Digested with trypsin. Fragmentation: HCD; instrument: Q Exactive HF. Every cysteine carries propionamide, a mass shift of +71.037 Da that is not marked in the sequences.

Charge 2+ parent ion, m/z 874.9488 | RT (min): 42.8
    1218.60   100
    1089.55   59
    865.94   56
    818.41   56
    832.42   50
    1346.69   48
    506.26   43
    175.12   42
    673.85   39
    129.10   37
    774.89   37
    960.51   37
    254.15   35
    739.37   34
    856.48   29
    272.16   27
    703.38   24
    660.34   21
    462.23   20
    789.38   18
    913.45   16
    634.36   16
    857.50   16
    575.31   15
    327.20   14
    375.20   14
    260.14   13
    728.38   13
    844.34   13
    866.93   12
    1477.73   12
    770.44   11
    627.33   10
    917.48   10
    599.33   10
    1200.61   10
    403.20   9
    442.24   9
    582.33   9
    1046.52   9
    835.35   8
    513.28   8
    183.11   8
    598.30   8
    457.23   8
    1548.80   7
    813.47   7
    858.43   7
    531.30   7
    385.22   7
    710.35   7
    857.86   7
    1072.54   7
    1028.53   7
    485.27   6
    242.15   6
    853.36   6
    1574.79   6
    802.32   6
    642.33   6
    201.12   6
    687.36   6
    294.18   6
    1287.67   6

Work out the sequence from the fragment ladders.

Precursor: m/z 874.9488; charge: 2+; neutral mass: 1747.883 Da.

Stepping through the y ions from the C-terminus, beginning from water plus a proton (19.018):
y1 175.12: +156.10 = R
y? 462.23: +287.11 = a gap, perhaps T + W
y? 575.31: +113.08 = L/I
y? 703.38: +128.07 = Q
y? 832.42: +129.04 = E
y? 960.51: +128.09 = K
y? 1089.55: +129.04 = E
y? 1218.60: +129.05 = E
y? 1346.69: +128.09 = K
y? 1477.73: +131.04 = M
From the last y ion to the whole peptide (MH+): 271.16 = an open gap

Beginning at a proton (1.007), read the b ions from the N-terminus:
b2 201.12: +200.11 = a gap, perhaps L/I + S, or T + V
b3 272.16: +71.04 = A
b4 403.20: +131.04 = M
b5 531.30: +128.10 = K
b6 660.34: +129.04 = E
b7 789.38: +129.04 = E
b8 917.48: +128.10 = K
b9 1046.52: +129.04 = E
b11 1287.67: +241.15 = a gap, perhaps L/I + Q
b? 1574.79: +287.12 = a gap, perhaps C(+71.04) + L/I, or T + W
Gap from the last b ion to MH+ - H2O: 156.09 = R

So far the sequence reads (200.11 Da)AMKEEKEQL(287.12 Da)R, with masses in place of the unread parts. L stands for leucine or isoleucine, which have the same mass.

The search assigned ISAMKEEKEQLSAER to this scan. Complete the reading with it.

200.11 = IS (calculated 200.116)
287.12 = SAE (calculated 287.112)
Total: 1747.877 Da calculated, 1747.883 Da from the precursor.

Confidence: 0.99
Labelled peaks: 175.12 (y1); 183.11 (b2-H2O); 201.12 (b2); 242.15 (internal QL); 254.15 (b3-H2O); 260.14 (internal MK); 272.16 (b3); 375.20 (a4); 403.20 (b4); 462.23 (y4); 513.28 (b5-H2O); 531.30 (b5); 575.31 (y5); 642.33 (b6-H2O); 660.34 (b6); 673.85 (y11(2+)); 703.38 (y6); 739.37 (y12(2+)); 774.89 (y13(2+)); 789.38 (b7); 818.41 (y14(2+)); 832.42 (y7); 865.94 (prec-H2O(2+)); 917.48 (b8); 960.51 (y8); 1046.52 (b9); 1089.55 (y9); 1218.60 (y10); 1287.67 (b11); 1346.69 (y11); 1477.73 (y12); 1574.79 (b14)